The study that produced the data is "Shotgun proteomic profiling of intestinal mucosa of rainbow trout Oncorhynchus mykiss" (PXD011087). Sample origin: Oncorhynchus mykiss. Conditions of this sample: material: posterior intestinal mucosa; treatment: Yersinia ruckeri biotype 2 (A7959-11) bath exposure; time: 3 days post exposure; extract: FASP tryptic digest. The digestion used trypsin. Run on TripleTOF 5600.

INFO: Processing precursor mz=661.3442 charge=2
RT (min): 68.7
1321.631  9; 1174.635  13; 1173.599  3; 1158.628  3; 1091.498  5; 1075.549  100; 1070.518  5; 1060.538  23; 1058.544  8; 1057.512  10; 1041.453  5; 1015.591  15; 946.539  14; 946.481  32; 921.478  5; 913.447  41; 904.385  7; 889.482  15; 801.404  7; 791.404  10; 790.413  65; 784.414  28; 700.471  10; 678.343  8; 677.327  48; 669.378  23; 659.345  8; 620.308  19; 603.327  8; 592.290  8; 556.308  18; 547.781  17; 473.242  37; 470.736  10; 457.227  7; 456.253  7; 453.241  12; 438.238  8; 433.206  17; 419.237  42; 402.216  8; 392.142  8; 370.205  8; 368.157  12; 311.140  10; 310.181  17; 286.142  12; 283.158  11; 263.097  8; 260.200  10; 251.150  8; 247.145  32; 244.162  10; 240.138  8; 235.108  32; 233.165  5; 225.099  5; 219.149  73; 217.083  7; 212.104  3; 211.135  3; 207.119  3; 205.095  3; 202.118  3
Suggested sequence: FVEGVIGFYYK, probability 99%
PTMs: none
Chemical formula: C67H92N12O16
Precursor mass error: -1.2 ppm
Share of listed intensity explained: 45%
Bond coverage: 8 of 10
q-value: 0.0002
Neutral mass: 1320.674 Da
Order not shown by the fragments: E3-G4, Y10-K11
What each peak is:
1075.549  y9
219.149  a2
790.413  y6
677.327  y5
473.242  y3
247.145  b2
620.308  y4
310.181  y2
433.206  b4
889.482  y7
1174.635  y10
286.142  internal VEG
311.140  internal FY
205.095  internal GF